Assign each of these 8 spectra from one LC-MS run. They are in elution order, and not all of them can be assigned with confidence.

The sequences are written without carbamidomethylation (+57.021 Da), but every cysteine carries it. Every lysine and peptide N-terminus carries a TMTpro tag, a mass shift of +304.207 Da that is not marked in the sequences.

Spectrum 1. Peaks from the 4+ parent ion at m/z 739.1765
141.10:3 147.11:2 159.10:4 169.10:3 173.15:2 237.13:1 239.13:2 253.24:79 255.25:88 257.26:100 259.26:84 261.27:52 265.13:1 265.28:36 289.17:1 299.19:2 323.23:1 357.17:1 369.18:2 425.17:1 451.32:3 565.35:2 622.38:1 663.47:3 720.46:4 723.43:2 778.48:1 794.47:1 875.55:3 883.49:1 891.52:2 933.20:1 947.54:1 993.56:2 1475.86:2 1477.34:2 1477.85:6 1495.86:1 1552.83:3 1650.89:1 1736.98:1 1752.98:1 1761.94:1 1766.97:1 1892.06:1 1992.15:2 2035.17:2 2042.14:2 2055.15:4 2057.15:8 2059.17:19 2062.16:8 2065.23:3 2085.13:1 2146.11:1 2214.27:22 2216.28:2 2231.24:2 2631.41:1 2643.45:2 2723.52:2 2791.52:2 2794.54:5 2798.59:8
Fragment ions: 451.32 is y1, 565.35 is y2, 622.38 is y3, 723.43 is y4, 794.47 is y5, 891.52 is y6, 2146.11 is y18, 1752.98 is b10, 1992.15 is b13, 2231.24 is b16, 2214.27 is b16-NH3, 1477.34 is precursor++
Match: AKPVWYAGRDPAAAPATGNK, 90%
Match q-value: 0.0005 | Observed mass: 2952.677 Da | Residues whose order the peaks leave open: A1-K2, P3-D10, P11-A13

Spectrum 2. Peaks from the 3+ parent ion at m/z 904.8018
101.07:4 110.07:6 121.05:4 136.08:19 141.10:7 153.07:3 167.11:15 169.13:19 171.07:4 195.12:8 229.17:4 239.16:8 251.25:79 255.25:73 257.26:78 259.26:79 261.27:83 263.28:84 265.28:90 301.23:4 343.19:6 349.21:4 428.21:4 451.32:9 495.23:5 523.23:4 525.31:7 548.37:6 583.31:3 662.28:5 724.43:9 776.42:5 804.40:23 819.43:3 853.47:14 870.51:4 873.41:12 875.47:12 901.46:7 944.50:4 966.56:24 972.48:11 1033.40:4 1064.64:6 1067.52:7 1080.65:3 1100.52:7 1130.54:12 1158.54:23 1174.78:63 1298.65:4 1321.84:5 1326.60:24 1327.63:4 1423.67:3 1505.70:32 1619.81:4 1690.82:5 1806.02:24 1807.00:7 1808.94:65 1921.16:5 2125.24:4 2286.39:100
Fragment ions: 451.32 is y1, 724.43 is y3, 853.47 is y4, 966.56 is y5, 873.41 is b5, 972.48 is b6, 1100.52 is b7, 1505.70 is b11, 101.07 is immonium Q, 136.08 is immonium Y
Match: GYCSTVQYGNAQIIECLK, 90%
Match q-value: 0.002 | Observed mass: 2711.384 Da | Residues whose order the peaks leave open: G1-T5, Y8-A11, Q12-I13, C16-L17

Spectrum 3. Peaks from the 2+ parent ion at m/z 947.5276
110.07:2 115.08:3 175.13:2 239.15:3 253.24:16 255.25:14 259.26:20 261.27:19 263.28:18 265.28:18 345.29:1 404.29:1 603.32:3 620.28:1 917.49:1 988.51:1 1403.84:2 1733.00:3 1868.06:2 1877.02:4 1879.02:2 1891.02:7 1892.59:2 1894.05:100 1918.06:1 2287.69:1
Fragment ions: 603.32 is y5, 917.49 is y8, 988.51 is y9, 404.29 is b1, 1894.05 is precursor
Match: VQNFLASQVPFPSR, 90%
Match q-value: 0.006 | Observed mass: 1893.041 Da | Residues whose order the peaks leave open: Q2-L5, S7-V9, P10-R14

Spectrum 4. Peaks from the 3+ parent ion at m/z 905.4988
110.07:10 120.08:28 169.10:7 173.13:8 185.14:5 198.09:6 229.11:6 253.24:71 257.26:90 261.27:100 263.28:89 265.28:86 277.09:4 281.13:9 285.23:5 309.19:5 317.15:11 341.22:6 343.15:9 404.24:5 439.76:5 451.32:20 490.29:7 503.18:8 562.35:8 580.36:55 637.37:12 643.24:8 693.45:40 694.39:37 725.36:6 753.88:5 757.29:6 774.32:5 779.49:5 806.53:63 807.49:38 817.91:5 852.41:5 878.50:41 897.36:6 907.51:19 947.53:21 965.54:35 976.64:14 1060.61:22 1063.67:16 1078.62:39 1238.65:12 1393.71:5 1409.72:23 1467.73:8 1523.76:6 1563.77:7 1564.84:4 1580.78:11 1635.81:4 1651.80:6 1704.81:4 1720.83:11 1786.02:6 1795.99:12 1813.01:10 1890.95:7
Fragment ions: 451.32 is y1, 580.36 is y2, 693.45 is y3, 806.53 is y4, 976.64 is y6, 1063.67 is y7, 490.29 is b2, 637.37 is b3, 878.50 is b6, 965.54 is b7, 1078.62 is b8, 1238.65 is b9, 1409.72 is b11, 1523.76 is b13, 1580.78 is b14, 1651.80 is b15, 562.35 is y2-H2O, 947.53 is b7-H2O, 1060.61 is b8-H2O, 1720.83 is b16-H2O, 1890.95 is b18-H2O, 120.08 is immonium F
Match: GQFGLASICNGGGGASAVLIEK, 99%
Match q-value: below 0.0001 | Observed mass: 2713.475 Da | Residues whose order the peaks leave open: G1-Q2, G4-A6, N10-G11, A17-V18

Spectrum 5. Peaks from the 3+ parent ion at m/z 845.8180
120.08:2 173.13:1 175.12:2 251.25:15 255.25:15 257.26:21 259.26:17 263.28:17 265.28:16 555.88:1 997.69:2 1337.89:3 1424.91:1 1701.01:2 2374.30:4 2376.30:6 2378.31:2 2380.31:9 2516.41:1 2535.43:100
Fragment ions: 175.12 is y1, 555.88 is b4++, 1337.89 is b7, 1424.91 is b8, 1701.01 is b10, 2535.43 is precursor, 120.08 is immonium F
Match: KLFIGGLSFETTEESLR, 90%
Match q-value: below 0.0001 | Observed mass: 2534.432 Da | Residues whose order the peaks leave open: K1-I4, G5-L7, F9-E10, T11-L16

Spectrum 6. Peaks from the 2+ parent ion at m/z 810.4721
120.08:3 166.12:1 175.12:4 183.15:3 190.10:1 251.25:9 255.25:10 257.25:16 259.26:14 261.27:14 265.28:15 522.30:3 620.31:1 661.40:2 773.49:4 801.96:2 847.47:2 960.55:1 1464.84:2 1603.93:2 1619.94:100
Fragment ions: 175.12 is y1, 522.30 is y4, 847.47 is y7, 960.55 is y8, 773.49 is b4, 620.31 is y5-NH3, 801.96 is precursor-NH3++, 120.08 is immonium F
Match: QQVLPLDSIFR, 90%
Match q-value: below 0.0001 | Observed mass: 1618.930 Da | Residues whose order the peaks leave open: Q1-V3, P5-D7, S8-F10

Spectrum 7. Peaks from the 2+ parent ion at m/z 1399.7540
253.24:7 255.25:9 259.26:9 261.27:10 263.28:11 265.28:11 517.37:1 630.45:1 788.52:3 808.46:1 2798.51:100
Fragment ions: 808.46 is y4, 517.37 is b2, 630.45 is b3, 788.52 is b5, 2798.51 is precursor
Match: VIISAPSADAPMFVMGVNQDK, 60%
Observed mass: 2797.493 Da

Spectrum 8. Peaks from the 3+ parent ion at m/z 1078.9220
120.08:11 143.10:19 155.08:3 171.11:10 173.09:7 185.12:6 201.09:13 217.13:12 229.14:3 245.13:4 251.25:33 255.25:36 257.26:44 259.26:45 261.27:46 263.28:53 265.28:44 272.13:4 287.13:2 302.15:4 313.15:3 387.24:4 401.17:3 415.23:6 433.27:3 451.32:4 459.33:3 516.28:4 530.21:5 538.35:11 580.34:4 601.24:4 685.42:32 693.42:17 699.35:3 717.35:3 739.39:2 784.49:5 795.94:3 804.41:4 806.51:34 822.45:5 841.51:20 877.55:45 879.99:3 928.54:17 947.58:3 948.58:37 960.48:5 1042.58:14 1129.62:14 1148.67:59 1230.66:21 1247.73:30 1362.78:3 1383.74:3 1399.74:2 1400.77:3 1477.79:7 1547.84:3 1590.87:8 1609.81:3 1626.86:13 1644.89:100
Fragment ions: 451.32 is y1, 538.35 is y2, 685.42 is y3, 784.49 is y4, 841.51 is y5, 928.54 is y6, 1042.58 is y7, 1129.62 is y8, 1230.66 is y9, 1400.77 is y11, 1547.84 is y12, 1644.89 is y13, 433.27 is b1, 580.34 is b2, 693.42 is b3, 806.51 is b4, 877.55 is b5, 948.58 is b6, 1148.67 is b8, 1247.73 is b9, 1477.79 is b11, 1590.87 is b12, 1383.74 is y11-NH3, 1626.86 is y13-H2O, 171.11 is int AV, 217.13 is int PF-CO, 245.13 is int PF, 302.15 is int PFG, 415.23 is int IPFG, 516.28 is int PFGIT, 120.08 is immonium F
Match: QFLLAAEAVDDIPFGITSNSGVFSK, 99%
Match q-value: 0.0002 | Observed mass: 3233.744 Da | Residues whose order the peaks leave open: E7-A8, G15-I16

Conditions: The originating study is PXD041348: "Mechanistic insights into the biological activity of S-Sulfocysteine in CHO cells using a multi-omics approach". Species: Cricetulus griseus. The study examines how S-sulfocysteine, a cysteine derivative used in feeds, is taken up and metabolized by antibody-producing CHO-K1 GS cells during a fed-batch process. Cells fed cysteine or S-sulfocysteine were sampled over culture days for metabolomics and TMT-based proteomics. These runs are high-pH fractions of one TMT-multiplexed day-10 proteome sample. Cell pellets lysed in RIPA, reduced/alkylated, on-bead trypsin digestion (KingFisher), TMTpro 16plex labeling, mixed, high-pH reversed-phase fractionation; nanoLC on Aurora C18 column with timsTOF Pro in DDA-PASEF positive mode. Experimental condition: run type: fraction series; strain: CHO-K1 GS; material: cells; extract: tryptic peptides, high pH reversed-phase fraction; fraction: fraction 4. The proteins had been digested by trypsin. Analysis was carried out on timsTOF Pro.